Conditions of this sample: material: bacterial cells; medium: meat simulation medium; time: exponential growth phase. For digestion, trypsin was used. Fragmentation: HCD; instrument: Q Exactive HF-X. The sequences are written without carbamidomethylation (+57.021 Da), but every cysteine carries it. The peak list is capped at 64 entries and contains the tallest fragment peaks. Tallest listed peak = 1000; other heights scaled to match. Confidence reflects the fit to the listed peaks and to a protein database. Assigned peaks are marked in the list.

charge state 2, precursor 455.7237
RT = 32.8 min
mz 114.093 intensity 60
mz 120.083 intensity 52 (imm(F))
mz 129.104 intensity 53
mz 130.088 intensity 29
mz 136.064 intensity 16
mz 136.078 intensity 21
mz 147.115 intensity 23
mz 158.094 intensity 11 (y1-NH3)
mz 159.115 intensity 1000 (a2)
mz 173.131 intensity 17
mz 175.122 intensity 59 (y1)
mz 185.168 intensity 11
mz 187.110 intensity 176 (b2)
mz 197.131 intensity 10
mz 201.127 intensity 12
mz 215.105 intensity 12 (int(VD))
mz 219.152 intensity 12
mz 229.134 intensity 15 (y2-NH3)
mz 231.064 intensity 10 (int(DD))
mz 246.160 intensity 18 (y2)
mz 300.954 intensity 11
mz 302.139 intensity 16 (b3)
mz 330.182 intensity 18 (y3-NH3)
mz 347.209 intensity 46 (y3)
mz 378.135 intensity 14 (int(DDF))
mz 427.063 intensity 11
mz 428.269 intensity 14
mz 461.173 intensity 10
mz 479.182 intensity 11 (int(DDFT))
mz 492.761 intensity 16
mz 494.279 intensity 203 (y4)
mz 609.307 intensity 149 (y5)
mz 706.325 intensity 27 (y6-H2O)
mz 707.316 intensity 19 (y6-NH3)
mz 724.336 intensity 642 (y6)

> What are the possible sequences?
SVDDFTAR
P(correct): 99%